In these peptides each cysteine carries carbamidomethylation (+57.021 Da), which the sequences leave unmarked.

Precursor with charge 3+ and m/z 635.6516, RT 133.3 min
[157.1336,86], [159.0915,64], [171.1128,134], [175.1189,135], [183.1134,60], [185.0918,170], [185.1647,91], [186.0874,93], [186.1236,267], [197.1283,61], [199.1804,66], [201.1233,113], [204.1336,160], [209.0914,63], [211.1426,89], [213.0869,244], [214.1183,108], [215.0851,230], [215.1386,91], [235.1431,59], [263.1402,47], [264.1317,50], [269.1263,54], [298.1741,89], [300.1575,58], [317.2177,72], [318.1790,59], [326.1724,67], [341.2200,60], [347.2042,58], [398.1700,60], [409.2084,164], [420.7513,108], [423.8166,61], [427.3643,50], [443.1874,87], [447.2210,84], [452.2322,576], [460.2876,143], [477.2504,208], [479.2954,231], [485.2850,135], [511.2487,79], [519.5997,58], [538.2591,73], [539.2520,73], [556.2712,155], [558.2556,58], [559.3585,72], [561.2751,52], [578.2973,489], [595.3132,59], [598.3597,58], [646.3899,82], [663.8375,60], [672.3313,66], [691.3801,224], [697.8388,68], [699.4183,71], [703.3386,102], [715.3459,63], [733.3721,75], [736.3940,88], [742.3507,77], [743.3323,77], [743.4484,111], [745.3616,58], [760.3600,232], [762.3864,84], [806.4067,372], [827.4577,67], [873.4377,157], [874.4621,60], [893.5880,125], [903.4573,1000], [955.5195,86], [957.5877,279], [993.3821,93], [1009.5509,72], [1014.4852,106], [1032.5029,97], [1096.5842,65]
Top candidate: GGAQELFGIEPDITCLGK
Match probability: 99%
Other candidates: n/a
Chemical formula: C83H133N21O28S
Precursor error: -1.0 ppm
Intensity explained: 54%
Backbone bonds with an ion: 13 of 17
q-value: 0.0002
From protein: Glutamate-1-semialdehyde 2,1-aminomutase (hemL, O66998)
Organism: Aquifex aeolicus
Residues whose order the peaks leave open: G1-A3, Q4-E5, G17-K18
Peak identities: int GI (171.11); int PD-CO (185.09); b3 (186.09); y2-H2O (186.12); int IT-H2O (197.13); y2 (204.13); int PD (213.09); int IT (215.14); y3 (317.22); int LFG (318.18); int PDI (326.17); b5 (443.19); int ELFG (447.22); y8²⁺ (452.23); y4 (477.25); b6-H2O (538.26); b6 (556.27); y5 (578.30); y6 (691.38); b7 (703.34); b8-H2O (742.35); b8-NH3 (743.33); b8 (760.36); y7 (806.41); b9 (873.44); y8 (903.46); y9-H2O (1014.49); y9 (1032.50)

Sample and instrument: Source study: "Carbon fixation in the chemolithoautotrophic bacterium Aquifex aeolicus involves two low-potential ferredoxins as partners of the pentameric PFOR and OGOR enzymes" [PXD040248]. Derived from Aquifex aeolicus. Sample details: strain: VF5; material: cells; medium: SME mineral medium with H2/CO2 and thiosulfate; time: late exponential phase; extract: soluble fraction. Peptides were generated by digestion with trypsin. Data were collected with HCD fragmentation on Q Exactive.